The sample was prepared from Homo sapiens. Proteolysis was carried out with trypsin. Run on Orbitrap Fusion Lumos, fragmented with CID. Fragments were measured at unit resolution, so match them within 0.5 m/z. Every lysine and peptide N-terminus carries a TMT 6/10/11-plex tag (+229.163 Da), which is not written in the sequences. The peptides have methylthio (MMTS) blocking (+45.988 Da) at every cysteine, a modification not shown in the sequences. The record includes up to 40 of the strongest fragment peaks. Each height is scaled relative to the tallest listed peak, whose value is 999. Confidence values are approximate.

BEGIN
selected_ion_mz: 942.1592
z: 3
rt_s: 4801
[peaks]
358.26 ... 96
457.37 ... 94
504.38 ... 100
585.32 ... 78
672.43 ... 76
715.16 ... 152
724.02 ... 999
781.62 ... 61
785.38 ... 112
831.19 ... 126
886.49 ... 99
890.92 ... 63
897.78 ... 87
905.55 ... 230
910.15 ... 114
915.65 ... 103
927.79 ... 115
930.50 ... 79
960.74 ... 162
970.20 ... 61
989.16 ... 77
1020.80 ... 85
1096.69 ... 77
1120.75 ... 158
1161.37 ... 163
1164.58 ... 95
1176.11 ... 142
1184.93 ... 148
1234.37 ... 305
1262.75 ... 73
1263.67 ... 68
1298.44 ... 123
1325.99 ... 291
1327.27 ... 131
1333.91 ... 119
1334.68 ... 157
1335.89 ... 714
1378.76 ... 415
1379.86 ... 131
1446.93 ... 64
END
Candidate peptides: {"QVQSLTCEVDALKGTNESLER": 0.99}
Mods: only the fixed ones; Chemical formula: C112[13C]8H204N30[15N]2O41S2; Error: +1.6 ppm; Backbone bonds with an ion: 15 of 20; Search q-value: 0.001; From protein: Vimentin (VIM, P08670); Location: 322-342; Protein's organism: Homo sapiens; Observed mass: 2823.456 Da; Order not fixed by the main ion series: C7-E8, A11-L12, T15-N16, S18-E20
Matched peaks: b1+ (358.26), b2+ (457.37), y4+ (504.38), b3+ (585.32), b4+ (672.43), y11-H2O++ (715.16), y11++ (724.02), y12++ (781.62), b5+ (785.38), y13++ (831.19), b6+ (886.49), y8+ (905.55), b13++ (960.74), y15++ (970.20), b14++ (989.16), y16++ (1020.80), b16++ (1096.69), y18++ (1120.75), b17++ (1161.37), b8+ (1164.58), y19++ (1184.93), y20++ (1234.37), y9+ (1262.75), b20++ (1325.99), b10+ (1378.76), b10+ M+1 (1379.86), y11+ (1446.93)